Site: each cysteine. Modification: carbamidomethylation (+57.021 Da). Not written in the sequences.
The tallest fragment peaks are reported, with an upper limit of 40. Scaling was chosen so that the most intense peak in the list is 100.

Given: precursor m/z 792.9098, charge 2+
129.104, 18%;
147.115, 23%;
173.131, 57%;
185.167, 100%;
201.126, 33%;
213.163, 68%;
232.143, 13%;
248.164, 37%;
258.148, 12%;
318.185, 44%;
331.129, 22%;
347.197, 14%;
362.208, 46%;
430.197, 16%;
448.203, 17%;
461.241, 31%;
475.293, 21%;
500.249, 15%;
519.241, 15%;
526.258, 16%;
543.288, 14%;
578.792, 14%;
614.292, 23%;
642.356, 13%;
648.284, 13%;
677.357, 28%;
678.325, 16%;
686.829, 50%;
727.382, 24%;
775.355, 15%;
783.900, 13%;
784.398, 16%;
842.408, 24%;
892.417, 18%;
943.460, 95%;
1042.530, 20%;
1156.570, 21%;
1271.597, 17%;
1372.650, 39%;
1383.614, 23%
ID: LVTDNVTDINHDTK
Est. probability: 0.99
Molecular formula: C66H109N19O26 | Precursor mass error: +16.4 ppm | Explained intensity: 71% | Bond coverage: 11 of 13 | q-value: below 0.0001 | Neutral mass: 1583.805 Da
What each peak is:
185.167: a2
943.460: y8
213.163: b2
173.131: internal VT-CO
686.829: y12^2+
1372.650: y12
248.164: y2
201.126: internal VT
727.382: y6
842.408: y7
614.292: y5
147.115: y1
331.129: internal TDN
1156.570: y10
1042.530: y9
129.104: y1-H2O
1271.597: y11
526.258: b5-NH3
430.197: internal VTDN
784.398: prec-NH3^2+
500.249: y4
578.792: y10^2+
543.288: b5
642.356: b6
783.900: prec-H2O^2+

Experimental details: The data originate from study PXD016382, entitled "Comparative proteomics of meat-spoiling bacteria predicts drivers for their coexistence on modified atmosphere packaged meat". The protease here was trypsin. Acquisition: HCD on Q Exactive HF-X.